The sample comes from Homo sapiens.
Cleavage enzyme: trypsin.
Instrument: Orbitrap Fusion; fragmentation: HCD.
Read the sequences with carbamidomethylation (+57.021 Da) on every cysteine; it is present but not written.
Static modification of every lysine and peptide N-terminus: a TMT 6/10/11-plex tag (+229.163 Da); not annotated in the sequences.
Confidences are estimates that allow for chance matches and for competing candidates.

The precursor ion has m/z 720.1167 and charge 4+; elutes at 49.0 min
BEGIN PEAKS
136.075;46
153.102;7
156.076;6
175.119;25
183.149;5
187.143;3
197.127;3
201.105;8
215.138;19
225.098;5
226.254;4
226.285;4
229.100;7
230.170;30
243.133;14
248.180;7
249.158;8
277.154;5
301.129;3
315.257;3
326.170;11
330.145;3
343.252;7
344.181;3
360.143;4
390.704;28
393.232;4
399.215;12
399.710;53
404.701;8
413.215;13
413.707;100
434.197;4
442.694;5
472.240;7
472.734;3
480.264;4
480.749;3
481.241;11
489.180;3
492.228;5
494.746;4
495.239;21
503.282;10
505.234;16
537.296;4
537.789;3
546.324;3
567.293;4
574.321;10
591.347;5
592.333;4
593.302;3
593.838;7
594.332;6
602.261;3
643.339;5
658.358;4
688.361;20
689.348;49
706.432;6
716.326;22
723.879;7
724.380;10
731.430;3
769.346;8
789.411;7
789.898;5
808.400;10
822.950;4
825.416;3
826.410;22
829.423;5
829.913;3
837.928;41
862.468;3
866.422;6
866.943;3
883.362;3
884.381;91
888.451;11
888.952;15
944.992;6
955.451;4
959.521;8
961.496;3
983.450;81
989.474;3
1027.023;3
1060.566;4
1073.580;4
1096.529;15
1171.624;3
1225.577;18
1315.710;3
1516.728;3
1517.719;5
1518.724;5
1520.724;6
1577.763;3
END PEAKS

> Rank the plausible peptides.
ICAN(deam)HYITPMMELKPNAGSDR
Conf.: 98%

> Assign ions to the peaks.
136.075 = immonium Y | 175.119 = y1 | 187.143 = IT-28 internal | 197.127 = IT-18 internal | 201.105 = PM-28 internal | 215.138 = IT internal | 229.100 = PM internal | 230.170 = tag ion | 243.133 = EL internal | 249.158 = YI-28 internal | 277.154 = YI internal | 301.129 = HY internal | 315.257 = a1 | 330.145 = TPM internal | 343.252 = b1 | 404.701 = b5-18(2+) | 413.707 = b5(2+) | 434.197 = y4 | 489.180 = PMME internal | 495.239 = b6(2+) | 503.282 = b2 | 505.234 = y5 | 537.296 = y8(2+) | 546.324 = a3 | 574.321 = b3 | 593.302 = b8-18(2+) | 593.838 = y9(2+) | 658.358 = y10(2+) | 689.348 = b4 | 716.326 = y7 | 723.879 = y11(2+) | 724.380 = y11(2+) 13C | 731.430 = MELK internal | 808.400 = b5-18 | 826.410 = b5 | 829.423 = y13-17(2+) | 837.928 = y13(2+) | 888.451 = y14(2+) | 888.952 = y14(2+) 13C | 944.992 = y15(2+) | 959.521 = PMMELK internal | 989.474 = b6 | 1073.580 = y8 | 1315.710 = y10

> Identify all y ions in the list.
y1, y4, y5, y7, y8, y9, y10, y11, y13, y14 and y15.

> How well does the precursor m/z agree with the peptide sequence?
Calculation gives m/z 720.1170, hence an error of -0.4 ppm.

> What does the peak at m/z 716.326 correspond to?
m/z 716.326 is identified as y7, representing the last 7 residues (PNAGSDR), charge 1+.

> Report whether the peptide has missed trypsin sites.
No missed cleavages.